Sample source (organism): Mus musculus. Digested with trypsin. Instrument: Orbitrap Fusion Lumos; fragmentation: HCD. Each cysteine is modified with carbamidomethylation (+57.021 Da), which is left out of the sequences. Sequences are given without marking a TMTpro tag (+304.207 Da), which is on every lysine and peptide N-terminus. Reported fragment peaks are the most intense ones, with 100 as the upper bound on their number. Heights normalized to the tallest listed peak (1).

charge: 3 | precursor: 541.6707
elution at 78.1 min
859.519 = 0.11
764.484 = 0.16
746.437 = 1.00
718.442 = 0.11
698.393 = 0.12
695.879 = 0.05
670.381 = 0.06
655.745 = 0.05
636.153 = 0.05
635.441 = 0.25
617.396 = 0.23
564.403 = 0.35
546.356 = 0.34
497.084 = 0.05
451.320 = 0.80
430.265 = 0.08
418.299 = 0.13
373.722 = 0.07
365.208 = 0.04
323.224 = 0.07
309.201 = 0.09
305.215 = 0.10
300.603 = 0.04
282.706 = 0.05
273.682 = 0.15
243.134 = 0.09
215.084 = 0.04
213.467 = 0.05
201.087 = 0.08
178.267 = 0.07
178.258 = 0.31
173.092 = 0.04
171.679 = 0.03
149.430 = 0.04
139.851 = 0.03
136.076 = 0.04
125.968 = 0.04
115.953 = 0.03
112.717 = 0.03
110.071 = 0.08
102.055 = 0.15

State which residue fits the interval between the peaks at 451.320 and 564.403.
Here the gap is 113.083, a match for leucine or isoleucine (L/I) with its residue mass of 113.084.

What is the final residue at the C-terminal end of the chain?
That is lysine (K).

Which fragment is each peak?
- 451.320: y1 +K
- 564.403: y2 +L
- 282.706: y2++
- 635.441: y3 +A
- 764.484: y4 +E
- 418.299: b1 +L
- 546.356: b2 +Q
- 617.396: b3 +A
- 746.437: b4 +E
- 859.519: b5 +I
- 718.442: a4
- 173.092: internal AE-CO
- 201.087: internal AE
- 243.134: internal EI
- 102.055: Imm-E
- 305.215: whole tag

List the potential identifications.
LQAEIEALK
Match confidence: high